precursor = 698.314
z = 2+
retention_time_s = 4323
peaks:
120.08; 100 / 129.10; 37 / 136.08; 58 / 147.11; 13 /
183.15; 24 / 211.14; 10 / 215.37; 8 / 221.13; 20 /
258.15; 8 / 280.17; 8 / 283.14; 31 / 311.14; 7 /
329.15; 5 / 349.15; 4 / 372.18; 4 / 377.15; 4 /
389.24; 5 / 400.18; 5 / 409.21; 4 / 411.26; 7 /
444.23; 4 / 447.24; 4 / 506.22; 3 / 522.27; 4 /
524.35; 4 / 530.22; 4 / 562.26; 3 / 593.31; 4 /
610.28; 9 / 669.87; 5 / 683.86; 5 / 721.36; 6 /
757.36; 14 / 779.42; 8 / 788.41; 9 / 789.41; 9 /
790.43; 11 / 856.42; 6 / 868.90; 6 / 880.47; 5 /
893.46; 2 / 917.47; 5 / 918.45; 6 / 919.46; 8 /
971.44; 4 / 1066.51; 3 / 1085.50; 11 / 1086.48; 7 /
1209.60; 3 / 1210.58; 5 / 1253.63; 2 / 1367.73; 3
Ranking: {"YFNDVFSNFDK": "99%"}
Modified residues: none
Monoisotopic mass: 1394.6143 Da
Explained intensity: 57%
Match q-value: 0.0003
Protein match: J domain-containing protein (PF3D7_1142100, Q8IHU4)
Species: Plasmodium falciparum
Observed mass: 1394.613 Da
Residues the ladder does not order: Y1-F2, S7-N8, F9-D10
Annotated peaks:
  120.08 imm F
  129.10 y1-H2O+
  136.08 imm Y
  147.11 y1+
  283.14 a2+
  311.14 b2+
  329.15 int. NDV
  349.15 int. FSN
  377.15 int. FND
  409.21 y3+
  506.22 y4-NH3+
  610.28 y5+
  757.36 y6+
  856.42 y7+
  971.44 y8+
  1085.50 y9+

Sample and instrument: Taxonomy: Plasmodium falciparum 3D7. The sample: strain: 3D7. Digested with trypsin. The spectra come from Q Exactive HF-X, and fragmentation was by HCD.